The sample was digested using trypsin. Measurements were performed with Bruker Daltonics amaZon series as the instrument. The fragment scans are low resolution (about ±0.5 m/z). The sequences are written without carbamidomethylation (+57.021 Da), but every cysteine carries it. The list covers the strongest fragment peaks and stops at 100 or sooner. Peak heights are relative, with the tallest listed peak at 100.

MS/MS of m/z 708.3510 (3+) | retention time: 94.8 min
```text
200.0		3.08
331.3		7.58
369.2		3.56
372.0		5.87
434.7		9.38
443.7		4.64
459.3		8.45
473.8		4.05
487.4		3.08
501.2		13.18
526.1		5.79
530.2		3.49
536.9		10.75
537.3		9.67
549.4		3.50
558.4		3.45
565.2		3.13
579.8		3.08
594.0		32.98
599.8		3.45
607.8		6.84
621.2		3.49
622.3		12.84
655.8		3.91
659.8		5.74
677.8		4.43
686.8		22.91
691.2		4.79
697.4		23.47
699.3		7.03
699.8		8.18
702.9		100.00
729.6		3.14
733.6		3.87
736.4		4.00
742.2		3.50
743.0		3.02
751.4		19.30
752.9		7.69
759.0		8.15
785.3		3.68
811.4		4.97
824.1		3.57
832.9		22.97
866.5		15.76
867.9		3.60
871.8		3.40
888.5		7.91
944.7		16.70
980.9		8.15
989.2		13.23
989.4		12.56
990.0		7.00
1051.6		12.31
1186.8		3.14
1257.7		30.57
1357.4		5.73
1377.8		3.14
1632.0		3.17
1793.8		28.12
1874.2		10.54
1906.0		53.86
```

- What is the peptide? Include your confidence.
  1. RPLIYAATDANADEYGAIAK	firm, 99%

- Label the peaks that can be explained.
  1906.0 → b18
594.0 → b11²⁺
1257.7 → b12
832.9 → b15²⁺
686.8 → b13²⁺
751.4 → y7
944.7 → b18-H2O²⁺
866.5 → y8
989.2 → b19²⁺
501.2 → b9²⁺
622.3 → y6
1051.6 → y10
536.9 → b10²⁺
459.3 → y5
331.3 → y3
677.8 → b13-H2O²⁺
733.6 → y7-H2O
824.1 → b15-H2O²⁺
1186.8 → b11

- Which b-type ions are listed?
  b9, b10, b11, b12, b13, b15, b18 and b19.

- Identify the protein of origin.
  Acetyl-CoA decarbonylase/synthase complex, subunit gamma (cdhE, A0A975BHJ2), residues 179 to 198.